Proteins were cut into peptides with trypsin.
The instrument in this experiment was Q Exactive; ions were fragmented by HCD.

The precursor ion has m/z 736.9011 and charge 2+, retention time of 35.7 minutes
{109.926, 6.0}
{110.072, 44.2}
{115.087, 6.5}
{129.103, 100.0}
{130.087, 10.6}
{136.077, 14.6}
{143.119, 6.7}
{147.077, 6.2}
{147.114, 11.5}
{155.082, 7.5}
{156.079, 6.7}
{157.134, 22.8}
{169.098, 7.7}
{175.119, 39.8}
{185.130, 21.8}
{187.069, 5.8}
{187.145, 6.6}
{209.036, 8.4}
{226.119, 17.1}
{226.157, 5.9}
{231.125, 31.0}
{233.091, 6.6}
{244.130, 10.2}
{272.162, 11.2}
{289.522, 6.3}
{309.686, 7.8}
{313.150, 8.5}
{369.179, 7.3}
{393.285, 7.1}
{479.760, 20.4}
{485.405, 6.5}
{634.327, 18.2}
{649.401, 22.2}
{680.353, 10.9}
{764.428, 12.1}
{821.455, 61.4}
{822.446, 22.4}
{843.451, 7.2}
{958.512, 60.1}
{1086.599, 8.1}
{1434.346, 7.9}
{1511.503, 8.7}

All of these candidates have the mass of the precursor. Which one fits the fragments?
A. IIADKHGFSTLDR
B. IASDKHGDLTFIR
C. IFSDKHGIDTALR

IASDKHGDLTFIR, candidate B. Matched b and y ion counts: 2 for A, 10 for B and 2 for C.

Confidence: firm
Peak identities: {"y1": 175.119, "y5": 649.401, "y6": 764.428, "y7": 821.455, "y8": 958.512, "y8++": 479.760, "y9": 1086.599, "y12++": 680.353, "b2": 185.130, "b3": 272.162, "b4-H2O": 369.179, "b6-H2O": 634.327, "a2": 157.134, "int DK": 244.130, "imm H": 110.072}